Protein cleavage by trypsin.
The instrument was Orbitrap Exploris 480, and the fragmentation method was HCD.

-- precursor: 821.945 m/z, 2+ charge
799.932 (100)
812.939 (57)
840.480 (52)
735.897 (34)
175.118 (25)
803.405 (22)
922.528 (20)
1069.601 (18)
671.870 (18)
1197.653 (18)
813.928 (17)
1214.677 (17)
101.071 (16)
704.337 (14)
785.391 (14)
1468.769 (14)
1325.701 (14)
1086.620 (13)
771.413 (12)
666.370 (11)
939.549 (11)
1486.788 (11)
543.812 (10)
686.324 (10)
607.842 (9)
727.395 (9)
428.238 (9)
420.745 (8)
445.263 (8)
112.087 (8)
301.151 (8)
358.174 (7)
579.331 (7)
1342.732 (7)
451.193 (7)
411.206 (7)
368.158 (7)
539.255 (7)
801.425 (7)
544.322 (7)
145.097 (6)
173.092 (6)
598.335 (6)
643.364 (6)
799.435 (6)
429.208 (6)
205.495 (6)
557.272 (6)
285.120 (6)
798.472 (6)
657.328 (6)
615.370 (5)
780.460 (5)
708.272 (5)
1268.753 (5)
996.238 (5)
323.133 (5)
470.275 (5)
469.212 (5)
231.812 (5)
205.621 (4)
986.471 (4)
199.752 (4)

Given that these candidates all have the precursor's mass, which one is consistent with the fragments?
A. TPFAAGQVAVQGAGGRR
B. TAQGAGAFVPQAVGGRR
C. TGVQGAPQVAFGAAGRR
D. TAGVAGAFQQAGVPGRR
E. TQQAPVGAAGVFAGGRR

B, peptide TAQGAGAFVPQAVGGRR. The matched b and y ions number 4 for A, 25 for B, 3 for C, 8 for D and 9 for E.

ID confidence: very high
Interpreted peaks: 175.118 y1, 445.263 y4, 615.370 y6, 840.480 y8, 420.745 y8^2, 939.549 y9, 470.275 y9^2, 1086.620 y10, 543.812 y10^2, 579.331 y11^2, 1214.677 y12, 607.842 y12^2, 643.364 y13^2, 1342.732 y14, 671.870 y14^2, 735.897 y15^2, 771.413 y16^2, 173.092 b2, 301.151 b3, 358.174 b4, 429.208 b5, 557.272 b7, 704.337 b8, 803.405 b9, 1468.769 b16, 428.238 y4-17, 598.335 y6-17, 922.528 y9-17, 1069.601 y10-17, 1197.653 y12-17, 1325.701 y14-17, 727.395 y15-17^2, 539.255 b7-18, 686.324 b8-18, 785.391 b9-18, 145.097 a2, 812.939 p-18^2, 101.071 imm. Q, 112.087 imm. R-17